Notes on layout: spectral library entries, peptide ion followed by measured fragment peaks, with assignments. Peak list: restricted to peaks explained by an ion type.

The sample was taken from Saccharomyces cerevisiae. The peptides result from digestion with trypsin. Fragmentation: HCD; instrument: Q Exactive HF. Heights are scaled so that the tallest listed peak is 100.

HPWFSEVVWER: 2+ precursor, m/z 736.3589
110.07	27	Imm-H
120.08	29	Imm-F
159.09	18	Imm-W
175.12	17	y1
235.12	41	b2
256.15	7	internal-PW-CO
284.14	12	internal-PW
403.19	19	b3-H2O
473.21	4	y3-NH3
667.83	4	y10++
688.38	6	y5
727.36	100	parent-H2O++
817.42	5	y6
904.46	17	y7
964.47	6	b8-H2O
1051.52	52	y8
1237.60	42	y9
1279.59	5	b10-H2O
1334.66	18	y10
Est. probability: 0.99

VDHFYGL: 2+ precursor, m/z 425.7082
110.07	66	Imm-H
120.08	100	Imm-F
132.10	63	y1
136.08	59	Imm-Y
171.11	6	y2-H2O
189.12	28	y2
193.10	16	internal-YG-CO
221.09	5	internal-YG
225.10	10	internal-DH-CO
253.09	22	internal-DH
257.14	8	internal-HF-CO
285.13	11	internal-HF
324.17	9	a3
334.15	11	b3-H2O
352.16	58	b3
400.16	20	internal-DHF
471.24	16	a4
499.23	17	b4
691.32	6	a6
719.31	10	b6
Est. probability: 0.85